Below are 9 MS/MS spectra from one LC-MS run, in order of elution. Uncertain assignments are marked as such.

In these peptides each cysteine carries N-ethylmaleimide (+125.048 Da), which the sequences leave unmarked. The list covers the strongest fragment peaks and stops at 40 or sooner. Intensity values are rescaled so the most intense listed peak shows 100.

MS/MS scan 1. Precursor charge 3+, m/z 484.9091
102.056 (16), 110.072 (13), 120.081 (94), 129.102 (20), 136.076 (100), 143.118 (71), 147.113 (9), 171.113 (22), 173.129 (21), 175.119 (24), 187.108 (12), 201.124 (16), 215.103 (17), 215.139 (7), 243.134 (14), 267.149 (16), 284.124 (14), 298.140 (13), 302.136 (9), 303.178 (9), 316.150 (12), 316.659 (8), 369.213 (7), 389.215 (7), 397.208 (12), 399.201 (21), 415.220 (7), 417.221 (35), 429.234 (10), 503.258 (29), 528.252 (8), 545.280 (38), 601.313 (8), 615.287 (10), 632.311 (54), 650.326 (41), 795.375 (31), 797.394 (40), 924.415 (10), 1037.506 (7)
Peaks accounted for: y1+ at 175.119; y2+ at 303.178; y3+ at 417.221; y4+ at 545.280; y5+ at 632.311; y5++ at 316.659; y6+ at 795.375; y7+ at 924.415; y8+ at 1037.506; b2+ at 215.103; b3+ at 302.136; b4+ at 415.220; y4-NH3+ at 528.252; y5-NH3+ at 615.287; b3-H2O+ at 284.124; b4-H2O+ at 397.208; a2+ at 187.108; int(SI-CO) at 173.129; int(SI) at 201.124; int(LE-CO) at 215.139; int(LE) at 243.134; int(DSI-H2O) at 298.140; int(DSI) at 316.150; int(DSIL) at 429.234; immonium E at 102.056; immonium Y at 136.076
Top hit: VDSILEYSQNQR as its M+1 isotope (0.99)
Molecular formula: C61H98N18O23
Calculated mass: 1450.7052 Da
Backbone bonds with an ion: 10 of 11
Protein match: Exportin-1 (emb, Q9TVM2)
Observed mass: 1451.705 Da (M+1 peak)

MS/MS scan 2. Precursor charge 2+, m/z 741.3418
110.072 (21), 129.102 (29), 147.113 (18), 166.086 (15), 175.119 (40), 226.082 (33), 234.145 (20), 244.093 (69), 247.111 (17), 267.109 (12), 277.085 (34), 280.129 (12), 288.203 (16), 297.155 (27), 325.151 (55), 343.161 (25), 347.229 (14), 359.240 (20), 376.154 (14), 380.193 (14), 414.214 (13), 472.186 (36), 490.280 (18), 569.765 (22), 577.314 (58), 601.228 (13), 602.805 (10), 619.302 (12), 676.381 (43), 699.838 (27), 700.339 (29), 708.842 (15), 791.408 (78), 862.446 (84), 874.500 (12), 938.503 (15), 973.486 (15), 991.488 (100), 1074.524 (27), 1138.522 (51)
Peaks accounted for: y1+ at 175.119; y2+ at 288.203; y3+ at 359.240; y4+ at 490.280; y5+ at 577.314; y6+ at 676.381; y7+ at 791.408; y8+ at 862.446; y9+ at 991.488; y10+ at 1138.522; y10++ at 569.765; y11++ at 619.302; b2+ at 244.093; b3+ at 343.161; y9-H2O+ at 973.486; y10-CH4SO+ at 1074.524; b2-H2O+ at 226.082; b3-H2O+ at 325.151; b4-H2O+ at 472.186; b5-H2O+ at 601.228; parent-CH4SO++ at 708.842; int(VM[Oxidation]) at 247.111; int(M[Oxidation]E) at 277.085; int(VM[Oxidation]E) at 376.154
Top hit: ENVM[Oxidation]EADVSMAIR as its M+1 isotope (0.99)
Molecular formula: C59H101N17O23S2
Calculated mass: 1479.6698 Da
Backbone bonds with an ion: 11 of 12
Protein match: DNA replication licensing factor Mcm2 (Mcm2, P49735)
Observed mass: 1480.669 Da (M+1 peak)

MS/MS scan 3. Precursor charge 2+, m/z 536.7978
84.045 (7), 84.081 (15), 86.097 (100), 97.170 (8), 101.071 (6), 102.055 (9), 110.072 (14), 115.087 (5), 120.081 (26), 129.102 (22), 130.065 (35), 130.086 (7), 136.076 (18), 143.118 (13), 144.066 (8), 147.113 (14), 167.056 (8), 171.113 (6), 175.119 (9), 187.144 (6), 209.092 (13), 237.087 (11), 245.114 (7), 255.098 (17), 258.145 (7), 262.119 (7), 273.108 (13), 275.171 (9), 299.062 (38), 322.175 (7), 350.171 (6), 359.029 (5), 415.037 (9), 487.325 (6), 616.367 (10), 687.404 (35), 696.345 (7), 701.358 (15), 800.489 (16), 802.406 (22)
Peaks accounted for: y1+ at 147.113; y2+ at 275.171; y4+ at 487.325; y5+ at 616.367; y6+ at 687.404; y7+ at 800.489; b2+ at 273.108; y1-H2O+ at 129.102; y1-NH3+ at 130.086; y2-NH3+ at 258.145; b2-H2O+ at 255.098; a1+ at 144.066; a2+ at 245.114; immonium E-H2O at 84.045; immonium K-NH3 at 84.081; immonium L/I at 86.097; immonium Q at 101.071; immonium E at 102.055
Top hit: [Acetyl]-ETIAELVQK (0.80)
Observed mass: 1071.581 Da

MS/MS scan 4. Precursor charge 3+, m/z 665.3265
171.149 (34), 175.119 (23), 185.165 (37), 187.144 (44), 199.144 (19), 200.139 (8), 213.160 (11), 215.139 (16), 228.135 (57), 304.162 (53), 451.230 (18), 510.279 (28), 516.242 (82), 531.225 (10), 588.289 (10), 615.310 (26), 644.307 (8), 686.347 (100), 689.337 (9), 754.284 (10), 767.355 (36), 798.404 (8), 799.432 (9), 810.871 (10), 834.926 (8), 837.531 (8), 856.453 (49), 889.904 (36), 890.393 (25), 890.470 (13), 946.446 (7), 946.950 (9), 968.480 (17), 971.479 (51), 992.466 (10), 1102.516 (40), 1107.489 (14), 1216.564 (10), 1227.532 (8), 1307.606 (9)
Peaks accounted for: y7+ at 992.466; y8+ at 1107.489; y10+ at 1307.606; y12++ at 767.355; y13++ at 810.871; y15++ at 889.904; y16++ at 946.446; b2+ at 213.160; a2+ at 185.165; y16++ iso1 at 946.950
Top hit: VLGTSPESIDCAENRFK as its M+3 isotope (0.99)
Molecular formula: C85H135N23O30S
Calculated mass: 1989.9466 Da
Backbone bonds with an ion: 7 of 16
Protein match: Multifunctional protein r (r, P05990)
Observed mass: 1992.958 Da (M+3 peak)

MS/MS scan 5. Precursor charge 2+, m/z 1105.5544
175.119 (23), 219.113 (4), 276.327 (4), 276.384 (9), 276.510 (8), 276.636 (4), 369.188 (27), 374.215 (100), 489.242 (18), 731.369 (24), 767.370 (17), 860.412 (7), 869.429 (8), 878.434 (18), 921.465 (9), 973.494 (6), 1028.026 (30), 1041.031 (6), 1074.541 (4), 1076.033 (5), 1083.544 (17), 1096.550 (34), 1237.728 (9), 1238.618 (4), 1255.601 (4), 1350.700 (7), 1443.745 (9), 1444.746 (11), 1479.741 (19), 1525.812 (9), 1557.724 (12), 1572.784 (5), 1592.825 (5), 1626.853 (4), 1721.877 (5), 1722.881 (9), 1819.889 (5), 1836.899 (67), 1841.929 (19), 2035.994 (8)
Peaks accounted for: y1+ at 175.119; y3+ at 374.215; y4+ at 489.242; y6+ at 731.369; y7+ at 860.412; y8+ at 973.494; y12+ at 1443.745; y13+ at 1572.784; y16+ at 1841.929; y16++ at 921.465; y18++ at 1028.026; b3+ at 369.188; b7+ at 767.370; b12+ at 1350.700; b13+ at 1479.741; b14+ at 1592.825; b15+ at 1721.877; b16+ at 1836.899; b18+ at 2035.994; parent-H2O++ at 1096.550; y12+ iso1 at 1444.746; b15+ iso1 at 1722.881
Top hit: [Delta:H(2)C(2)]-EGRPTAEQQTLIELEDQAR (0.70)
Observed mass: 2209.094 Da

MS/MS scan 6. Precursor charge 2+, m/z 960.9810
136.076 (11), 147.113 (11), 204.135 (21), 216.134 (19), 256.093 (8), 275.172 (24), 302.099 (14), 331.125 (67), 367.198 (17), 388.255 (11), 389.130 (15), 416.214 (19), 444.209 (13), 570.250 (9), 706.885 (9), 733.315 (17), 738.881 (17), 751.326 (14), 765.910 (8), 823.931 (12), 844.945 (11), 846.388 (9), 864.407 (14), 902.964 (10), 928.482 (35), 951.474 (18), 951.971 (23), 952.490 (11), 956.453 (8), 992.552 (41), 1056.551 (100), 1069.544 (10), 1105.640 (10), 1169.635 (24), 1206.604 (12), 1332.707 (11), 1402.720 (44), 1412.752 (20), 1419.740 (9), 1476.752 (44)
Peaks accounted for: y1+ at 147.113; y2+ at 204.135; y3+ at 275.172; y4+ at 388.255; y10+ at 1056.551; y11+ at 1169.635; y12+ at 1332.707; y13+ at 1419.740; y14+ at 1476.752; y14++ at 738.881; y16++ at 823.931; y18++ at 902.964; b4+ at 331.125; b5+ at 444.209; b8+ at 751.326; b9+ at 864.407; y10-CH4SO+ at 992.552; y11-CH4SO+ at 1105.640; y14-CH4SO+ at 1412.752; y14-CH4SO++ at 706.885; b3-H2O+ at 256.093; b7-H2O+ at 570.250; b8-H2O+ at 733.315; a5+ at 416.214; parent-CH4SO++ at 928.482; parent-H2O++ at 951.474; parent-NH3++ at 951.971; immonium Y at 136.076
Top hit: DSAGIGSYLPSHM[Oxidation]SLLAGK as its M+1 isotope (0.98)
Molecular formula: C83H134N22O28S
Calculated mass: 1918.9459 Da
Backbone bonds with an ion: 12 of 18
Protein match: Protein purity of essence (poe, Q9VLT5)
Observed mass: 1919.947 Da (M+1 peak)

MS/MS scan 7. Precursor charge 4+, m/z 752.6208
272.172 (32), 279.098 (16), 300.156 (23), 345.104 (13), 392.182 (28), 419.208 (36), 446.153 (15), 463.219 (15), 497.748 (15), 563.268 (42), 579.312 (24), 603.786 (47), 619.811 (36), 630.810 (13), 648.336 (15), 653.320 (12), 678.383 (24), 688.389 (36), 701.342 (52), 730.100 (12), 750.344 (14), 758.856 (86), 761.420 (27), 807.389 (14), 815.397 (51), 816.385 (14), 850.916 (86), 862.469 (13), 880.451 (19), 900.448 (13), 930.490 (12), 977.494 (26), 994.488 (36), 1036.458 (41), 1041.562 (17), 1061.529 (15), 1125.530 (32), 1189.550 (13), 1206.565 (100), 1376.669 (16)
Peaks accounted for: y2+ at 272.172; y3+ at 419.208; y7+ at 880.451; y8+ at 994.488; y8++ at 497.748; y9+ at 1125.530; y9++ at 563.268; y10++ at 619.811; y11++ at 701.342; y12++ at 758.856; y13++ at 815.397; y14++ at 850.916; y15++ at 900.448; b6+ at 648.336; b7+ at 761.420; b8+ at 862.469; b9+ at 977.494; b11+ at 1206.565; b11++ at 603.786; b12++ at 653.320; b13+ at 1376.669; y6-CH4SO+ at 688.389; y8-CH4SO+ at 930.490; y9-CH4SO+ at 1061.529; y12-NH3++ at 750.344; int(DY) at 279.098; int(GEL) at 300.156; int(DND) at 345.104; int(IDY) at 392.182; int(TDND) at 446.153; int(AIDY) at 463.219
Top hit: AVYKGELTDNDVAIDYLMNQPHVM[Oxidation]PR as its M+2 isotope (0.99)
Molecular formula: C131H205N35O42S2
Calculated mass: 3004.4423 Da
Backbone bonds with an ion: 15 of 25
Protein match: UDP-glucose:glycoprotein glucosyltransferase (Uggt, Q09332)
Observed mass: 3006.454 Da (M+2 peak)

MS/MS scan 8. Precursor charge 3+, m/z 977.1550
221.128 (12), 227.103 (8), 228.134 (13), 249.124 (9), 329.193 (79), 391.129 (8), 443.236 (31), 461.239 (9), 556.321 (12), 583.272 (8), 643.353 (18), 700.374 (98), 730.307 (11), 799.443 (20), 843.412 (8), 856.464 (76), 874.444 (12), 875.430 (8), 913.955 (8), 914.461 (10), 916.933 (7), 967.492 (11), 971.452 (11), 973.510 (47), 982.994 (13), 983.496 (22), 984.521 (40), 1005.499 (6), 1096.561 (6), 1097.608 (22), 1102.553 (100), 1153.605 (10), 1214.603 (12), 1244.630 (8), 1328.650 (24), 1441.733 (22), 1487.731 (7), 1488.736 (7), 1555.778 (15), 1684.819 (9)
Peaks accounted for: y3+ at 329.193; y4+ at 443.236; y5+ at 556.321; y6+ at 643.353; y7+ at 700.374; y8+ at 799.443; y9+ at 856.464; y10+ at 984.521; y11+ at 1097.608; y14+ at 1487.731; y17++ at 913.955; b2+ at 228.134; b7+ at 874.444; b8+ at 973.510; b9+ at 1102.553; b11+ at 1328.650; b12+ at 1441.733; b13+ at 1555.778; b14+ at 1684.819; y10-NH3+ at 967.492; int(EP) at 227.103; int(NEM[Oxidation]) at 391.129; int(PEINE) at 583.272; int(PEINEM[Oxidation]) at 730.307; y17++ iso1 at 914.461; y14+ iso1 at 1488.736
Top hit: NIEDFRVVEPEINEM[Oxidation]LQGVGSLNPGR as its M+1 isotope (0.99)
Molecular formula: C125H202N36O43S
Calculated mass: 2927.4447 Da
Backbone bonds with an ion: 17 of 25
Observed mass: 2928.443 Da (M+1 peak)

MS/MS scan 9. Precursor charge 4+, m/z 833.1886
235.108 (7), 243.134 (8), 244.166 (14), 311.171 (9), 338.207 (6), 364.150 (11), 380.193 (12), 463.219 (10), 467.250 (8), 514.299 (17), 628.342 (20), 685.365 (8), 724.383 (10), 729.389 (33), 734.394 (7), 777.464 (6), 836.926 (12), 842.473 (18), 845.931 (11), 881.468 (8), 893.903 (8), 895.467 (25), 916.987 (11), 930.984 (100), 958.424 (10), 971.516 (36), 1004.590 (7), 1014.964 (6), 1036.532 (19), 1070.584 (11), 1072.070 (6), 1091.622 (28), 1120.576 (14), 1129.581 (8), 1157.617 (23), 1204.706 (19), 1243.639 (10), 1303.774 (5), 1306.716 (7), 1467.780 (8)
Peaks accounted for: y4+ at 514.299; y5+ at 628.342; y6+ at 729.389; y7+ at 842.473; y8+ at 971.516; y9+ at 1070.584; y10+ at 1157.617; y13+ at 1467.780; y13++ at 734.394; b12++ at 685.365; b15++ at 845.931; b16++ at 895.467; b17++ at 930.984; b19++ at 1036.532; b20+++ at 724.383; b21++ at 1129.581; b23++ at 1243.639; b15-H2O++ at 836.926; b21-H2O++ at 1120.576; int(SF) at 235.108; int(EL) at 243.134; int(PNV) at 311.171
Top hit: TREEVRPGSPFISFSVAPNVSVELTNPIER as its M+2 isotope (0.90)
Molecular formula: C147H235N41O47
Calculated mass: 3326.7259 Da
Backbone bonds with an ion: 12 of 29
Observed mass: 3328.725 Da (M+2 peak)

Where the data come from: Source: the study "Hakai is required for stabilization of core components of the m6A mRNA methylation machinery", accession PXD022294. The sample is from Drosophila melanogaster. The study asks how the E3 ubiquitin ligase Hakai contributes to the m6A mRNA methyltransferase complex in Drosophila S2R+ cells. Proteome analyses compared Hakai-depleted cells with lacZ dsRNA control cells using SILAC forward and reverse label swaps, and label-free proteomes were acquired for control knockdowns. Digestion: trypsin. Fragment spectra were generated by HCD and measured on Q Exactive Plus.